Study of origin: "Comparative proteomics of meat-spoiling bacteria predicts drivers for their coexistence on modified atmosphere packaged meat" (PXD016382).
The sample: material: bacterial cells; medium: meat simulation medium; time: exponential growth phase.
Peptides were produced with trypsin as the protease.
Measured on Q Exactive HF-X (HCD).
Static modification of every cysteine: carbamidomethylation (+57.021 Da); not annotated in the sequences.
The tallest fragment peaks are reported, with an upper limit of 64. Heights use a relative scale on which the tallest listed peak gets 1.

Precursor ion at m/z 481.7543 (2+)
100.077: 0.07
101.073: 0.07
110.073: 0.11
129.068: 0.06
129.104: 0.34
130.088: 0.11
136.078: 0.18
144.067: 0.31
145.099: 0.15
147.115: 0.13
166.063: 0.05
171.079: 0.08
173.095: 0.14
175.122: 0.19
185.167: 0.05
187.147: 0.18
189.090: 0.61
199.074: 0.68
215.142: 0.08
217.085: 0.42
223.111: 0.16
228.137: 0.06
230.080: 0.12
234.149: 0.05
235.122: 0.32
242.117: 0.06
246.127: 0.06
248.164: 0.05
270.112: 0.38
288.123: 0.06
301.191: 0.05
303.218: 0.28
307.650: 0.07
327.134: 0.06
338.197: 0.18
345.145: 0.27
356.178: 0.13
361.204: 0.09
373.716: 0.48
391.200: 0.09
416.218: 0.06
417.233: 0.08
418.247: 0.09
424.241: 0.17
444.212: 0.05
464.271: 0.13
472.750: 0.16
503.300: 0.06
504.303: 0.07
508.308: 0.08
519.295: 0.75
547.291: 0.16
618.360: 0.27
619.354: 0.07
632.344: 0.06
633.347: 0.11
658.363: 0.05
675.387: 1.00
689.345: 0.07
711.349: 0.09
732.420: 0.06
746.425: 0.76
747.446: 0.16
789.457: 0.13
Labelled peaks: {"y1": 147.115, "y2": 303.218, "y3": 418.247, "y4": 519.295, "y5": 618.360, "y6": 675.387, "y6 2+": 338.197, "y7": 746.425, "y7 2+": 373.716, "y8 2+": 424.241, "b2": 217.085, "b3": 288.123, "b4": 345.145, "b5": 444.212, "y1-H2O": 129.104, "y1-NH3": 130.088, "y6-NH3": 658.363, "b2-H2O": 199.074, "b3-H2O": 270.112, "b4-H2O": 327.134, "a2": 189.090, "a5": 416.218, "p-H2O 2+": 472.750, "internal-AG-CO": 101.073, "internal-AG": 129.068, "internal-TA-CO": 145.099, "internal-TA": 173.095, "internal-AGV": 228.137}
Suggested sequence: DTAGVTDRK
How sure: very high, 99%
PTMs: none; Precursor error: +11.6 ppm; Explained intensity: 67%; Backbone bonds with an ion: 8 of 8; Residues the ladder does not order: none